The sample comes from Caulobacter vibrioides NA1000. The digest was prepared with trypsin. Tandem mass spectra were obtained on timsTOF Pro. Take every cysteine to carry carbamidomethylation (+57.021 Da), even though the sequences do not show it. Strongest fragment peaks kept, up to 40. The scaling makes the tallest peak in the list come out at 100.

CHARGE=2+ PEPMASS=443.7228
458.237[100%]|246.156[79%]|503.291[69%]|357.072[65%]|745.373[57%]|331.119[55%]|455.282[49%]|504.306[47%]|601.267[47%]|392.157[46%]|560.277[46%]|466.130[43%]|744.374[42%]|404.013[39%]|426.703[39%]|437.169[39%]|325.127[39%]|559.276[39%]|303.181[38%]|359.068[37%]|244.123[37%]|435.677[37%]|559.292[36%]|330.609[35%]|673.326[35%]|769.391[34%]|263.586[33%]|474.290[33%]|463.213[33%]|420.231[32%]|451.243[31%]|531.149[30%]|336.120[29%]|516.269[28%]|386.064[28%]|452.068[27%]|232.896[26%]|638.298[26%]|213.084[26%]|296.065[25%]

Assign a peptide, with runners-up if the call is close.
  AAANTPDAR, 99%

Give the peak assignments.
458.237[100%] y4|246.156[79%] y2|503.291[69%] ?|357.072[65%] ?|745.373[57%] ?|331.119[55%] ?|455.282[49%] ?|504.306[47%] ?|601.267[47%] ?|392.157[46%] ?|560.277[46%] ?|466.130[43%] ?|744.374[42%] y7|404.013[39%] ?|426.703[39%] ?|437.169[39%] ?|325.127[39%] ?|559.276[39%] y5|303.181[38%] ?|359.068[37%] ?|244.123[37%] ?|435.677[37%] ?|559.292[36%] ?|330.609[35%] ?|673.326[35%] y6|769.391[34%] ?|263.586[33%] ?|474.290[33%] ?|463.213[33%] ?|420.231[32%] ?|451.243[31%] ?|531.149[30%] ?|336.120[29%] ?|516.269[28%] ?|386.064[28%] ?|452.068[27%] ?|232.896[26%] ?|638.298[26%] ?|213.084[26%] ?|296.065[25%] ?

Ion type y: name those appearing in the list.
y2, y4, y5, y6 and y7.

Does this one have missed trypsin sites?
No missed sites.